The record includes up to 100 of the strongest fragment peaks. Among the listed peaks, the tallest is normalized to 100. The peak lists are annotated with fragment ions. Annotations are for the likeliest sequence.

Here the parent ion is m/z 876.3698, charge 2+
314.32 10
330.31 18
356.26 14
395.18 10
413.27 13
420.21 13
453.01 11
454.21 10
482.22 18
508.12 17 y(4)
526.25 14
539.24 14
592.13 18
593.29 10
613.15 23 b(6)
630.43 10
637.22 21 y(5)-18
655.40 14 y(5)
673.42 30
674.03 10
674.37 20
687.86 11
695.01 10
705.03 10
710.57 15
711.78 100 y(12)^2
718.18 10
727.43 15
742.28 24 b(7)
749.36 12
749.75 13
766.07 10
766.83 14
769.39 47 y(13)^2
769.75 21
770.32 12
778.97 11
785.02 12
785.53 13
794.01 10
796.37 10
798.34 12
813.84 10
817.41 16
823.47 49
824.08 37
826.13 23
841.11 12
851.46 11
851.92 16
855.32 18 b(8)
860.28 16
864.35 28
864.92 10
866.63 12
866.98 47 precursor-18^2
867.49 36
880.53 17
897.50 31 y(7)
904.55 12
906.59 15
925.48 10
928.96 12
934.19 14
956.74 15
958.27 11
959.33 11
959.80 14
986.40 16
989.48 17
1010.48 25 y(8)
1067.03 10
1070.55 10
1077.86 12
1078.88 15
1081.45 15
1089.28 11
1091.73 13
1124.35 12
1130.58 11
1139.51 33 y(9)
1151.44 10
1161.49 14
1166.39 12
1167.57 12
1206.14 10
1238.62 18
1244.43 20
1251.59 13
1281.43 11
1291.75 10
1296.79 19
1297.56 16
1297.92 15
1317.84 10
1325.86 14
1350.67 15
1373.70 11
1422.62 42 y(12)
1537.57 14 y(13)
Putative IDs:
- DVDPDAELNQFMDDK (confident)
Theoretical neutral mass: 1750.7356 Da
Precursor mass error: -6.0 ppm
Backbone bonds with an ion: 7 of 14
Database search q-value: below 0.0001
Protein match: Uncharacterized protein (AB1Y20_007841, A0AB34ISQ9)
Residues the ladder does not order: D1-V2, P4-A6, N9-Q10, M12-K15

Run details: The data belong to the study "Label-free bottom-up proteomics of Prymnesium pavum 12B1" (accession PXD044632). Sample organism: Prymnesium parvum. Experimental condition: strain: 12B1; material: lyophilized cell pellet; extract: tryptic peptides (urea/SDS lysate). Digestion was done with trypsin. Note that the data were acquired on Orbitrap Fusion with CID fragmentation. MS2 resolution: low (0.5 m/z tolerance).